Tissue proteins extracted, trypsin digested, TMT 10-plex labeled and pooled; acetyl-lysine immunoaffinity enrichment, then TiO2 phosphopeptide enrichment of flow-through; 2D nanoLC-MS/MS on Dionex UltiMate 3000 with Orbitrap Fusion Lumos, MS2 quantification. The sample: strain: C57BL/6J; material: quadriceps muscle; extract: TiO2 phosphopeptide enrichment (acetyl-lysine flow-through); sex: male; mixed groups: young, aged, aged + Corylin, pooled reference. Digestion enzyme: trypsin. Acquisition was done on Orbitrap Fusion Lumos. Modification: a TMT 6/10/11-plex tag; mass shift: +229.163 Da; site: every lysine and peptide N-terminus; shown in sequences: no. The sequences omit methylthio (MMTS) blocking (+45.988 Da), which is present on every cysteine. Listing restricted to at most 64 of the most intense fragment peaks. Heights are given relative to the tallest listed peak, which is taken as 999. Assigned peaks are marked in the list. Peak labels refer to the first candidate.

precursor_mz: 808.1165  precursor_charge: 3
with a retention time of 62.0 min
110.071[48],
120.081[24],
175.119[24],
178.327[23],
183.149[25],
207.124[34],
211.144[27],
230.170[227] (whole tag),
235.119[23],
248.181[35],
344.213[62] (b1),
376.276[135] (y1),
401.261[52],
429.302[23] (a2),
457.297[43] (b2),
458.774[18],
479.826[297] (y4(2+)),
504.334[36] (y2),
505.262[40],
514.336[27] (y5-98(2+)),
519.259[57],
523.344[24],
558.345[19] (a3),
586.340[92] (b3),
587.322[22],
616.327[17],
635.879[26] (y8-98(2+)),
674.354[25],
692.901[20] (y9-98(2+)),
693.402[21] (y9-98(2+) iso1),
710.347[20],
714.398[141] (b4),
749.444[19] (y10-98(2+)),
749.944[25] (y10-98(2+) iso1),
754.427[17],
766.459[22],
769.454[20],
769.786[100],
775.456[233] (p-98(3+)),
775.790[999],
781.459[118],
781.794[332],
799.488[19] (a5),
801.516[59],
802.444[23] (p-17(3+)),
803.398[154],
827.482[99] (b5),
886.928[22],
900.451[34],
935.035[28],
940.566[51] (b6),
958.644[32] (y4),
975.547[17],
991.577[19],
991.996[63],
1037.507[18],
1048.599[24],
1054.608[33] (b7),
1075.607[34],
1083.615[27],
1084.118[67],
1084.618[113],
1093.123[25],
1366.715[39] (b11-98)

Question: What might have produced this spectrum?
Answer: NLEQILNGGES[+79.9663]PKQK
Confidence: 99%

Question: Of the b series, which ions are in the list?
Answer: b1, b2, b3, b4, b5, b6 and b7.

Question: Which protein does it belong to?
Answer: Striatin-3 (Strn3, Q9ERG2), residues 219 to 233.

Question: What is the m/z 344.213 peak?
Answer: The identity of the m/z 344.213 peak is b1: the first residue (N), charge 1+.